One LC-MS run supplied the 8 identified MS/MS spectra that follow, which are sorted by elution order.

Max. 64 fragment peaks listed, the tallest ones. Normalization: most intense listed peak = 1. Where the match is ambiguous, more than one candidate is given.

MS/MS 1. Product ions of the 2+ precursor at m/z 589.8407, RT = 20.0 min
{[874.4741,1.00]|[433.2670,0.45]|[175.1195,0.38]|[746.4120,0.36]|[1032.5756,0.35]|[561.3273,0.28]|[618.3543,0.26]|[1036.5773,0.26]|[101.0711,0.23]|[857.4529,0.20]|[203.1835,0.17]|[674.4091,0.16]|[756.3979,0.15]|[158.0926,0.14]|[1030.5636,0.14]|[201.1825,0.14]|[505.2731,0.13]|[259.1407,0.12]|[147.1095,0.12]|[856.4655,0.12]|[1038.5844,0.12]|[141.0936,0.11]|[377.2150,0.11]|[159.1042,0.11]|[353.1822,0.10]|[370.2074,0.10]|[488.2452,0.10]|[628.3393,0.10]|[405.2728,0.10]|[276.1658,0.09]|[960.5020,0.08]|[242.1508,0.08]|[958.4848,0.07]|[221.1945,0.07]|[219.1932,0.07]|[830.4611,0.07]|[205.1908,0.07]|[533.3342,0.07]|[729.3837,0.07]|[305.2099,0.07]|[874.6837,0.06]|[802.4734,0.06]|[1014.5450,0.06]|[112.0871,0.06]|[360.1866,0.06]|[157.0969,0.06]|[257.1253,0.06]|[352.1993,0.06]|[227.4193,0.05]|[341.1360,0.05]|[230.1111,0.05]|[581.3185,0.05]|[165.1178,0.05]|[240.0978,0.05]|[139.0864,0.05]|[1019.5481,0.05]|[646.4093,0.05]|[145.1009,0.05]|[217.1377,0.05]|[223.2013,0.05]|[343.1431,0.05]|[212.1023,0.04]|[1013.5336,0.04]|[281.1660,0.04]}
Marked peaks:
  101.0711 immonium Q
  112.0871 immonium R-NH3
  158.0926 y1-NH3
  175.1195 y1
  259.1407 y2-NH3
  276.1658 y2
  305.2099 whole tag
  360.1866 y3-NH3
  370.2074 int(QLQ)
  377.2150 y3
  405.2728 a1
  433.2670 b1
  488.2452 y4-NH3
  505.2731 y4
  533.3342 a2
  561.3273 b2
  581.3185 p-NH3++
  618.3543 y5
  646.4093 a3
  674.4091 b3
  729.3837 y6-NH3
  746.4120 y6
  802.4734 b4
Matches:
  [iTRAQ8plex]-QQLQTTR, probability 99%
Elemental formula: C42[13C]7H87N16[15N]O16
Theoretical neutral mass: 1177.6722 Da
Share of listed intensity explained: 43%
Measured neutral mass: 1177.667 Da
Residues the ladder does not order: none

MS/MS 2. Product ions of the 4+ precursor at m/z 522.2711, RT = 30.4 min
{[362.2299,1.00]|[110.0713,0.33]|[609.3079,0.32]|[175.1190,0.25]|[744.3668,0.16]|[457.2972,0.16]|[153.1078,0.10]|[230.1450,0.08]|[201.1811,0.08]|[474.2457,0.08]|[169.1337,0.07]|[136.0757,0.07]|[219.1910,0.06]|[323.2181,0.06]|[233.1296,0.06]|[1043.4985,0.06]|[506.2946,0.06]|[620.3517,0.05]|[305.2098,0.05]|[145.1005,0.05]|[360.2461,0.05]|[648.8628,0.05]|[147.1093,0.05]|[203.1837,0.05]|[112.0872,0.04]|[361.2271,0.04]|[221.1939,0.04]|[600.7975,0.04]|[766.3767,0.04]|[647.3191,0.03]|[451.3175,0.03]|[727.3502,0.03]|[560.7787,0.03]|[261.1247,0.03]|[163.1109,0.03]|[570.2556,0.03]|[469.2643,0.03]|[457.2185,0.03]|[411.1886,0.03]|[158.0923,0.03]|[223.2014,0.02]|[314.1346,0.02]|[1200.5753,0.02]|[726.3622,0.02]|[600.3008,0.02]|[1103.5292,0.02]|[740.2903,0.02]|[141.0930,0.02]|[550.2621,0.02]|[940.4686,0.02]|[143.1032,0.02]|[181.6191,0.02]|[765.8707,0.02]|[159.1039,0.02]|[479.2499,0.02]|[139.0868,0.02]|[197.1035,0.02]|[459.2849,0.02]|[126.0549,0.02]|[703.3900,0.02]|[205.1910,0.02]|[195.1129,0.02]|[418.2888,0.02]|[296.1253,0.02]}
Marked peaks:
  112.0872 immonium R-NH3
  136.0757 immonium Y
  158.0923 y1-NH3
  175.1190 y1
  195.1129 int(PP)
  233.1296 int(PY-CO)
  261.1247 int(PY)
  296.1253 int(PTD-H2O)
  314.1346 int(PTD)
  362.2299 b1
  411.1886 int(PPTD)
  459.2849 b2
  474.2457 int(PYGR)
  479.2499 y8++
  550.2621 y4
  560.7787 y9++
  570.2556 int(PPPYD)
  600.3008 y10-H2O++
  600.7975 y10-NH3++
  609.3079 y10++
  647.3191 y5
  726.3622 y6-H2O
  727.3502 y6-NH3
  744.3668 y6
  765.8707 y13++
  766.3767 y13++ iso1
  940.4686 y8-NH3
  1103.5292 y9-NH3
  1200.5753 y10-NH3
Matches:
  [iTRAQ8plex]-GPPPTDPYGRPPPYDR, probability 99%
Elemental formula: C88[13C]7H140N25[15N]O27
Theoretical neutral mass: 2085.0586 Da
Share of listed intensity explained: 58%
Measured neutral mass: 2085.055 Da
Residues the ladder does not order: P4-D6, G9-R10, P13-D15

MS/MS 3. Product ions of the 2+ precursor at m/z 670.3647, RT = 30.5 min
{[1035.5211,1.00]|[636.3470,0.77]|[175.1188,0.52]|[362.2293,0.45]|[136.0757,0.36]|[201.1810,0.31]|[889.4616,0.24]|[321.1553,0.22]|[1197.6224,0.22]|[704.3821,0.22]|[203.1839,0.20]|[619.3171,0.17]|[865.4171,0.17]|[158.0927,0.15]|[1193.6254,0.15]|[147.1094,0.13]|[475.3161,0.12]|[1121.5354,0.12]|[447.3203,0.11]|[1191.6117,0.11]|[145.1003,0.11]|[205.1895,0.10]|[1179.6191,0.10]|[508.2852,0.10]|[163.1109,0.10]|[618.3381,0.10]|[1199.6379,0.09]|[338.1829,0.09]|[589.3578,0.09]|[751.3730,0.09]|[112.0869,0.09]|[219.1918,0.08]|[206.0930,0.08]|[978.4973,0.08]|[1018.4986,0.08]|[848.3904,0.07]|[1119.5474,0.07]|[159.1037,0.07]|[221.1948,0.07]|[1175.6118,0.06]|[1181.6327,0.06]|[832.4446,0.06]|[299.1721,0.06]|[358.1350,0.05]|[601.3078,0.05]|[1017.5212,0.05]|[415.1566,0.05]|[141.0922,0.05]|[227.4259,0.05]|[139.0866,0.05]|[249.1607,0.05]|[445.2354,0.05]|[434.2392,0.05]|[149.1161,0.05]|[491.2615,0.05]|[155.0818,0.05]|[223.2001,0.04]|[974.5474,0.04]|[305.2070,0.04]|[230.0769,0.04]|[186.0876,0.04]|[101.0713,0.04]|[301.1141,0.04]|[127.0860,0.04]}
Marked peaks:
  101.0713 immonium Q
  112.0869 immonium R-NH3
  136.0757 immonium Y
  158.0927 y1-NH3
  175.1188 y1
  186.0876 int(QG)
  230.0769 int(ND)
  299.1721 int(QGL)
  301.1141 int(DQG)
  321.1553 y2-NH3
  338.1829 y2
  358.1350 int(NDQ)
  362.2293 b1
  415.1566 int(NDQG)
  434.2392 y3-NH3
  447.3203 a2
  475.3161 b2
  491.2615 y4-NH3
  508.2852 y4
  589.3578 b3
  619.3171 y5-NH3
  636.3470 y5
  704.3821 b4
  751.3730 y6
  832.4446 b5
  848.3904 y7-NH3
  865.4171 y7
  889.4616 b6
  978.4973 y8
Matches:
  [iTRAQ8plex]-GINDQGLYR, probability 99%
Elemental formula: C51[13C]7H94N17[15N]O18
Theoretical neutral mass: 1338.7199 Da
Share of listed intensity explained: 53%
Measured neutral mass: 1338.715 Da
Residues the ladder does not order: none

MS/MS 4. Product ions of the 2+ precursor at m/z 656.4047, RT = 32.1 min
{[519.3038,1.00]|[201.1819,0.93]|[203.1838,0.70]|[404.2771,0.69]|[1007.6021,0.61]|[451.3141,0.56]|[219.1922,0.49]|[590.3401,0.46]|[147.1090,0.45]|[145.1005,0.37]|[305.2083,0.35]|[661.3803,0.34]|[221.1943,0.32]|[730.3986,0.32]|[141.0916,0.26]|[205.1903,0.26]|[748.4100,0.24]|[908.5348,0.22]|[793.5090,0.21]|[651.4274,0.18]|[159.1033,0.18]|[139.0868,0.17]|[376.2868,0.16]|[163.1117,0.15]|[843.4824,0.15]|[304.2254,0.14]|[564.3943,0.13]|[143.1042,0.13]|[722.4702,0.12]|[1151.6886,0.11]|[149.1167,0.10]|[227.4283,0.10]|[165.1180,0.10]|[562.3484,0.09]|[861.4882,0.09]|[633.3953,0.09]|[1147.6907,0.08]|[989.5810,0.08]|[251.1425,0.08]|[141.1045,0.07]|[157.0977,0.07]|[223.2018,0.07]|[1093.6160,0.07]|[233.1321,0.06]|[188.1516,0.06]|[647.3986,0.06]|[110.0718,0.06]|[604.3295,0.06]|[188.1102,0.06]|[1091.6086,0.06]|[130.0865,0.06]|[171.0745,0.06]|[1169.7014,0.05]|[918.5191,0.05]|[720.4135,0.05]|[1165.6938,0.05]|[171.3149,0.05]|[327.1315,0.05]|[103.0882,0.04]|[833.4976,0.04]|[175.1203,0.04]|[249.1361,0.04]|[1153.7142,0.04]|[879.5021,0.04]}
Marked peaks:
  305.2083 whole tag
  376.2868 a1
  404.2771 b1
  451.3141 y1
  519.3038 b2
  562.3484 a3
  564.3943 y2
  590.3401 b3
  647.3986 p-H2O++
  651.4274 y3
  661.3803 b4
  720.4135 a5
  722.4702 y4
  730.3986 b5-H2O
  748.4100 b5
  793.5090 y5
  833.4976 a6
  843.4824 b6-H2O
  861.4882 b6
  908.5348 y6
Matches:
  [iTRAQ8plex]-VDAASLK[iTRAQ8plex], probability 99%
Elemental formula: C44[13C]14H102N14[15N]2O17
Theoretical neutral mass: 1310.8019 Da
Share of listed intensity explained: 43%
Measured neutral mass: 1310.795 Da
Residues the ladder does not order: none

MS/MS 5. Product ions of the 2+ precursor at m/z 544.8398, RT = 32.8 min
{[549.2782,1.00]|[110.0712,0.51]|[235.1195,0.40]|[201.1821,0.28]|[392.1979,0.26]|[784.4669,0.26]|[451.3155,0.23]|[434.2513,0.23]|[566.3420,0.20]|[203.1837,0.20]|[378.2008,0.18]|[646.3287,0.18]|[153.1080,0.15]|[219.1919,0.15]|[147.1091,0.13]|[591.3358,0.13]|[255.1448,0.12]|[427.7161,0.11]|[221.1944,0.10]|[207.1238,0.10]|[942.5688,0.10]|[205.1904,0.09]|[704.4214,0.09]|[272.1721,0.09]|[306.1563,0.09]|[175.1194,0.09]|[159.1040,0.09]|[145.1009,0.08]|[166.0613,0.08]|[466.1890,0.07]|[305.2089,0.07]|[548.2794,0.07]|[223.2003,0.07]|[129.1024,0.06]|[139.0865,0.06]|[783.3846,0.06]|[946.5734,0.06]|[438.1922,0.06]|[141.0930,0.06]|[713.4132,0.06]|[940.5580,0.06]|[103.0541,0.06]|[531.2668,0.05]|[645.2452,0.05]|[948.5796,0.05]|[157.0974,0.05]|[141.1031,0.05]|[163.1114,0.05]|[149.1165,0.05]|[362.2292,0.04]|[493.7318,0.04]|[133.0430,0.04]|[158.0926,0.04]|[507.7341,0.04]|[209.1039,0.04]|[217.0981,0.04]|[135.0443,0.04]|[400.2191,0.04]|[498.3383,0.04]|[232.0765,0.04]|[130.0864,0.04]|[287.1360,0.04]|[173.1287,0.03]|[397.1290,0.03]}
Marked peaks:
  158.0926 y1-NH3
  175.1194 y1
  255.1448 y2-NH3
  272.1721 y2
  305.2089 whole tag
  362.2292 b1
  498.3383 y4
  591.3358 b3
  704.4214 b4
Matches:
  [iTRAQ8plex]-GTQLLPR, probability 90%
Elemental formula: C41[13C]7H85N14[15N]O13
Theoretical neutral mass: 1087.6656 Da
Share of listed intensity explained: 10%
Measured neutral mass: 1087.665 Da
Residues the ladder does not order: T2-Q3

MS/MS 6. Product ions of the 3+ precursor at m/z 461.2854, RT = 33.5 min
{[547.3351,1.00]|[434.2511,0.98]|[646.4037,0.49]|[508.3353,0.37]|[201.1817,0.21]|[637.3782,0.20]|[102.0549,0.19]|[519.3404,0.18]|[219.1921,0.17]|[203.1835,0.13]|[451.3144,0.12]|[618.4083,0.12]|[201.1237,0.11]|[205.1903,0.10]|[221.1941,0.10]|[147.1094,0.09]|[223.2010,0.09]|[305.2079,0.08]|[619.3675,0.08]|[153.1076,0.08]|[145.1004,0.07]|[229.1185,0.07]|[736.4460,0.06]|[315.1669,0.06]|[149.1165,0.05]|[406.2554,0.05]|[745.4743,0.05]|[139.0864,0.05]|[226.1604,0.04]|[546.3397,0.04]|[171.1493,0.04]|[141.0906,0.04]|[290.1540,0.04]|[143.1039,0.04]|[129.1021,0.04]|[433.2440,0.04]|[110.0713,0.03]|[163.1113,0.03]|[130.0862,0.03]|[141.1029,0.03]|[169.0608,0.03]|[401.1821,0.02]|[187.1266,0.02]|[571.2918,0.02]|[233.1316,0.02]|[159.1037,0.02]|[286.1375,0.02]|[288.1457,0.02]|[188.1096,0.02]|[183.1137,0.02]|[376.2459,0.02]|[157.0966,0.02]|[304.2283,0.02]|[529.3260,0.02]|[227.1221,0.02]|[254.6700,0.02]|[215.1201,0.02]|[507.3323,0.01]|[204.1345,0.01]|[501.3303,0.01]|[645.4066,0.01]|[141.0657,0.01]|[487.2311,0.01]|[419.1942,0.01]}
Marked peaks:
  102.0549 immonium E
  201.1237 int(VE-CO)
  226.1604 y1++
  229.1185 int(VE)
  254.6700 y2++
  286.1375 int(VEG)
  305.2079 whole tag
  406.2554 a1
  434.2511 b1
  451.3144 y1
  508.3353 y2
  519.3404 a2
  529.3260 b2-H2O
  547.3351 b2
  618.4083 a3
  619.3675 y3-H2O
  637.3782 y3
  646.4037 b3
  736.4460 y4
  745.4743 b4
Matches:
  [iTRAQ8plex]-ELVVEGK[iTRAQ8plex], probability 99%
Elemental formula: C48[13C]14H108N14[15N]2O18
Theoretical neutral mass: 1380.8438 Da
Share of listed intensity explained: 68%
Measured neutral mass: 1380.834 Da
Residues the ladder does not order: none

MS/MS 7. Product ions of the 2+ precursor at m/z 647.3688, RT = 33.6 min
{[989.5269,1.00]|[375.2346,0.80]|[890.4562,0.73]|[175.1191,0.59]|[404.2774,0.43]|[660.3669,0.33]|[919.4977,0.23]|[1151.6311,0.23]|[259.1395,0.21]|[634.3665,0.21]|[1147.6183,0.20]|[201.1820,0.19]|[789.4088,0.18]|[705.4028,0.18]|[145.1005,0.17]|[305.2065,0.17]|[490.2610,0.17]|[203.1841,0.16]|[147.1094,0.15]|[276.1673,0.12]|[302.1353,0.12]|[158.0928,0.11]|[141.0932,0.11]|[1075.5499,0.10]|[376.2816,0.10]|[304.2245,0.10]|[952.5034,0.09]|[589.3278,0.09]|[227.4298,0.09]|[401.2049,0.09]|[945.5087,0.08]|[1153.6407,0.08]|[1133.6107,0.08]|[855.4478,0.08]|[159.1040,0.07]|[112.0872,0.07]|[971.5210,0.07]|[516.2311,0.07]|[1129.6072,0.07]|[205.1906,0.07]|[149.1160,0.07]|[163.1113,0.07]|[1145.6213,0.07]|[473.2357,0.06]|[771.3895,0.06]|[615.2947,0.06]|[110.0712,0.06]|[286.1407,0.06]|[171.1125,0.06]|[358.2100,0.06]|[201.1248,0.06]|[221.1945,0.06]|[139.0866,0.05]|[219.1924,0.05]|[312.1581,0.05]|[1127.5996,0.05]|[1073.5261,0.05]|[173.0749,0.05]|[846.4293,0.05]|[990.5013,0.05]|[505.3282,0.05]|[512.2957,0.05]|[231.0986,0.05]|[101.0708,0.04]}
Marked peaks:
  112.0872 immonium R-NH3
  158.0928 y1-NH3
  171.1125 int(AV)
  175.1191 y1
  201.1248 int(VT)
  231.0986 int(TE)
  259.1395 y2-NH3
  276.1673 y2
  286.1407 int(AVD)
  302.1353 int(TEA)
  358.2100 y3-NH3
  375.2346 y3
  376.2816 a1
  401.2049 int(TEAV)
  404.2774 b1
  473.2357 y4-NH3
  490.2610 y4
  505.3282 b2
  589.3278 y5
  634.3665 b3
  660.3669 y6
  705.4028 b4
  771.3895 y7-H2O
  789.4088 y7
  890.4562 y8
  919.4977 b6
Matches:
  [iTRAQ8plex]-VTEAVDVTR, probability 99%
Elemental formula: C48[13C]7H96N15[15N]O19
Theoretical neutral mass: 1292.7243 Da
Share of listed intensity explained: 55%
Measured neutral mass: 1292.723 Da
Residues the ladder does not order: none

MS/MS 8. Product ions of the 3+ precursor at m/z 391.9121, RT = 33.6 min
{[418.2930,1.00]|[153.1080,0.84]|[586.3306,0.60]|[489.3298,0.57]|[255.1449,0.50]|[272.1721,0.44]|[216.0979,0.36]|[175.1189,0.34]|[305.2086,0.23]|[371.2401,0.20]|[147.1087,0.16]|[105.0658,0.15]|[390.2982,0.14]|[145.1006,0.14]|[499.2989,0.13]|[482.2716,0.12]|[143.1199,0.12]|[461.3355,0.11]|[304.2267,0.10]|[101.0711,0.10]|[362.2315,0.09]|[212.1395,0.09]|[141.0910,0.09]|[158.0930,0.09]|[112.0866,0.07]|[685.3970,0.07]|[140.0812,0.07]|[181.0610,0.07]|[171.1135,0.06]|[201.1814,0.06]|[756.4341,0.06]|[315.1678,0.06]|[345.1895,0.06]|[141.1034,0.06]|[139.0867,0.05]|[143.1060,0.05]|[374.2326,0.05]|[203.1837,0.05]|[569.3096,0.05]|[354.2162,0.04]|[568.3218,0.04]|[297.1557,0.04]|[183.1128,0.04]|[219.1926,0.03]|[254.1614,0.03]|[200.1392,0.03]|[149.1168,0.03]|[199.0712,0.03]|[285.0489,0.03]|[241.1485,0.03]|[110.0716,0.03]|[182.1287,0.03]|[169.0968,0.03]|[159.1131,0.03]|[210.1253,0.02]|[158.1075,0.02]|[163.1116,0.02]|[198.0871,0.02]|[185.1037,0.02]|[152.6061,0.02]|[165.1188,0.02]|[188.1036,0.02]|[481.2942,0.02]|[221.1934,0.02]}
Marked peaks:
  101.0711 immonium Q
  112.0866 immonium R-NH3
  158.0930 y1-NH3
  171.1135 int(AV)
  175.1189 y1
  188.1036 int(SQ-CO)
  198.0871 int(SQ-H2O)
  216.0979 int(SQ)
  254.1614 y2-H2O
  255.1449 y2-NH3
  272.1721 y2
  297.1557 int(VSQ-H2O)
  315.1678 int(VSQ)
  354.2162 y3-NH3
  371.2401 y3
  390.2982 a1
  418.2930 b1
  461.3355 a2
  482.2716 y4-NH3
  489.3298 b2
  499.2989 y4
  568.3218 y5-H2O
  569.3096 y5-NH3
  586.3306 y5
  685.3970 y6
  756.4341 y7
Matches:
  [iTRAQ8plex]-LAVSQVPR, probability 99%
Elemental formula: C45[13C]7H92N15[15N]O14
Theoretical neutral mass: 1172.7184 Da
Share of listed intensity explained: 63%
Measured neutral mass: 1172.714 Da
Residues the ladder does not order: none

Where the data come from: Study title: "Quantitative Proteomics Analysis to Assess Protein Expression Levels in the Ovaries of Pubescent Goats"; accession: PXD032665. The material is from Capra hircus. Ovarian proteins extracted, trypsin digested, iTRAQ labelled and pooled; Easy-nLC 1200 C18 nano-LC (60 min gradient) coupled to Orbitrap Exploris 480, nano-ESI positive, data-dependent acquisition with HCD. Peptides were produced with trypsin as the protease.